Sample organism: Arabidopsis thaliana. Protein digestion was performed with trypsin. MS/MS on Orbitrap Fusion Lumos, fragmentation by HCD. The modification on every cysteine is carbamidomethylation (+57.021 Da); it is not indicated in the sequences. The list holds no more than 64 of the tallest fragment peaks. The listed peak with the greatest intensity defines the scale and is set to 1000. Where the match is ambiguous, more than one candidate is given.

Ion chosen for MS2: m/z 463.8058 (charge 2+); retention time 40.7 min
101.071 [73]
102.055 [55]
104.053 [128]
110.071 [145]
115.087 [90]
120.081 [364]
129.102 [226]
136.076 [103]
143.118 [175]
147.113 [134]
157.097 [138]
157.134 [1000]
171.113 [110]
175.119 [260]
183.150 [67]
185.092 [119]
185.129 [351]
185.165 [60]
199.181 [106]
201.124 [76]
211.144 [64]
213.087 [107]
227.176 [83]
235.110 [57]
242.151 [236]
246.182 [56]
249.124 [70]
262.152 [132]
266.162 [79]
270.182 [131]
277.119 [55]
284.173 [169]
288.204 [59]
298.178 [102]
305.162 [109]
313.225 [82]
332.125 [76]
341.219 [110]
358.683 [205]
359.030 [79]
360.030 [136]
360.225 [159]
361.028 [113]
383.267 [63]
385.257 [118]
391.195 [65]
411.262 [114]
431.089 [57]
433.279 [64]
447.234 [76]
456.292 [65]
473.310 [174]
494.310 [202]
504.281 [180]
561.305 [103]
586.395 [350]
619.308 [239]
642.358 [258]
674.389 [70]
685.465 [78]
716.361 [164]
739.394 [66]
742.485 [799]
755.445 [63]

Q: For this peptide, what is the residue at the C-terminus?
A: Lysine, K.

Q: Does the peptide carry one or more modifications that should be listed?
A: The answer is no.

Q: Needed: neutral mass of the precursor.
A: 925.597 Da, the result of (m/z minus 1.00728) times 2.

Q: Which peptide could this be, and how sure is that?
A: ALGVLLNVK 99%

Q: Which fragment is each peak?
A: 129.102 -> y1-H2O, 147.113 -> y1, 157.134 -> a2, 185.129 -> b2, 242.151 -> b3, 246.182 -> y2, 270.182 -> internal LGV, 313.225 -> a4, 341.219 -> b4, 360.225 -> y3, 383.267 -> internal LGVL, 473.310 -> y4, 586.395 -> y5, 685.465 -> y6, 742.485 -> y7
Probable co-eluting peptide: KVEFGLPDLESR (3+), giving 175.119 -> y1, 262.152 -> y2, 391.195 -> y3, 504.281 -> b4, 561.305 -> b5, 619.308 -> y5, 674.389 -> b6, 716.361 -> y6